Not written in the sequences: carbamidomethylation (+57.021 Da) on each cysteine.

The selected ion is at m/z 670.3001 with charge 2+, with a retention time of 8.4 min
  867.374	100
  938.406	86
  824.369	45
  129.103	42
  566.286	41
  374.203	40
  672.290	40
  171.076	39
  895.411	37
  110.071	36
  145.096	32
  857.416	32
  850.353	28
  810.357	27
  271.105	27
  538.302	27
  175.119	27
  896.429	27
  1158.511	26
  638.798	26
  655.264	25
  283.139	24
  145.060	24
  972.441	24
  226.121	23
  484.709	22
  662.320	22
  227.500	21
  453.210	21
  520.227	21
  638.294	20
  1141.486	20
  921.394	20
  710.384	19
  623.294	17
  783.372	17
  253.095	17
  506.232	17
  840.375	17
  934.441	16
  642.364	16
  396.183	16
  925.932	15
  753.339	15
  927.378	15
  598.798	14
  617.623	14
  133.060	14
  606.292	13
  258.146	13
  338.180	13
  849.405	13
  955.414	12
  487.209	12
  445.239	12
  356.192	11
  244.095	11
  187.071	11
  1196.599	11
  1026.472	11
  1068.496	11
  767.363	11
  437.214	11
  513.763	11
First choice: GSSGLAGGSSR(cit)SCR, low, 40% / something unlisted, low, 60%
Measured neutral mass: 1338.586 Da
Assigned peaks: 145.060 = b2; 175.119 = y1; 258.146 = internal SGL; 271.105 = b4-H2O; 753.339 = y6; 810.357 = y7; 850.353 = y8-NH3; 867.374 = y8; 921.394 = y9-NH3; 938.406 = y9

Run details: This sample is of Bos taurus origin. The sample: strain: Holstein; material: rumen epithelium. The protease here was trypsin. Which instrument and fragmentation? Q Exactive HF and HCD.